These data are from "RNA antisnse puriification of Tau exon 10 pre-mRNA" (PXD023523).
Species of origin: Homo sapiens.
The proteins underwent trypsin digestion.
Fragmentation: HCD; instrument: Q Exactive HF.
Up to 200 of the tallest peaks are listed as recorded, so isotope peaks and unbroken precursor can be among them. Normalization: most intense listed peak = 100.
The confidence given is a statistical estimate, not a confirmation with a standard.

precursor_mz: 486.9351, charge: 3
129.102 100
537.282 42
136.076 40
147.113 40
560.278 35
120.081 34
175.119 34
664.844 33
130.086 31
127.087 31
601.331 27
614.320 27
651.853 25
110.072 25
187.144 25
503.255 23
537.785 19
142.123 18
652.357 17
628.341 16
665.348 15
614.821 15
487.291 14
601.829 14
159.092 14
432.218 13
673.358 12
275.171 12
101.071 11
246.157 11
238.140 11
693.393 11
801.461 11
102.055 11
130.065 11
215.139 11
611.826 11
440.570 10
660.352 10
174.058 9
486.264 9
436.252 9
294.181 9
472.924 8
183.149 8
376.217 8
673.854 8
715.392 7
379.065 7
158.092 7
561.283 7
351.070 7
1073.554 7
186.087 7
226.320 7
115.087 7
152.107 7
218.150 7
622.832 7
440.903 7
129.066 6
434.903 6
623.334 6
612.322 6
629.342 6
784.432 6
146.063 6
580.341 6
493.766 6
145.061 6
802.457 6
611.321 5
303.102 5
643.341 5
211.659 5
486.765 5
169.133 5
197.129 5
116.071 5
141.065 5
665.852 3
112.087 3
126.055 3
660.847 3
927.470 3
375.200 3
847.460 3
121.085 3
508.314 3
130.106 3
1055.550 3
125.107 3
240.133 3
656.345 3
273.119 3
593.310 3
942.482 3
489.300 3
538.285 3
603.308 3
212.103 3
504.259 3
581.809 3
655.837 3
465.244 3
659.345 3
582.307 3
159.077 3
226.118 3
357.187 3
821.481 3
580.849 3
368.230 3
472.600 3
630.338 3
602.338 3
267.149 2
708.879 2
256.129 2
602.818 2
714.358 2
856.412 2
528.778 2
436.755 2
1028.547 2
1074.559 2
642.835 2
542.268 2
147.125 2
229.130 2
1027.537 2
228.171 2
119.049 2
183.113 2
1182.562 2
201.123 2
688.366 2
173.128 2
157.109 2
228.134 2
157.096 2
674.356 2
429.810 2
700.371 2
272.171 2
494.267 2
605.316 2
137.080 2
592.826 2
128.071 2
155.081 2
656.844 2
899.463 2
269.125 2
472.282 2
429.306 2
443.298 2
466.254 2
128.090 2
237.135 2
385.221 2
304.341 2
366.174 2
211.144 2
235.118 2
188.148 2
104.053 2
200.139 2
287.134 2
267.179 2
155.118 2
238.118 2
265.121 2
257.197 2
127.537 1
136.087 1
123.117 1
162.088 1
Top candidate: LTK[+43.0058]SDRPELTGAK, highly likely, 85%
Modified residues: carbamylation on K3; Molecular formula: C61H107N19O22; Matched intensity: 36%; Bonds covered: 11 of 12; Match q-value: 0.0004; Protein match: Electron transfer flavoprotein subunit alpha, mitochondrial (ETFA, P13804); Species: Homo sapiens; Order taken from the database: P7-E8
Marked peaks: Imm-E at 102.055, Imm-R-NH3 at 112.087, y1-H2O at 129.102, y1-NH3 at 130.086, y1-H2O isotope at 130.106, y1 at 147.113, a2 at 187.144, a2 isotope at 188.148, b2-H2O at 197.129, y2-H2O at 200.139, y2-NH3 at 201.123, b2 at 215.139, y2 at 218.150, b4-H2O++ at 228.134, y3 at 275.171, b3-H2O at 368.230, y4 at 376.217, y8++ at 436.252, y8++ isotope at 436.755, y5 at 489.300, y9++ at 493.766, y9++ isotope at 494.267, y10++ at 537.282, y10++ isotope at 537.785, y10++ 2nd isotope at 538.285, y11-NH3++ at 614.320, y11-NH3++ isotope at 614.821, y11++ at 622.832, y11++ isotope at 623.334, y12-NH3++ at 664.844, y12-NH3++ isotope at 665.348, y12-NH3++ 2nd isotope at 665.852, y12++ at 673.358, y12++ isotope at 673.854, y12++ 2nd isotope at 674.356, y7 at 715.392, y10-H2O at 1055.550, y10 at 1073.554, y10 isotope at 1074.559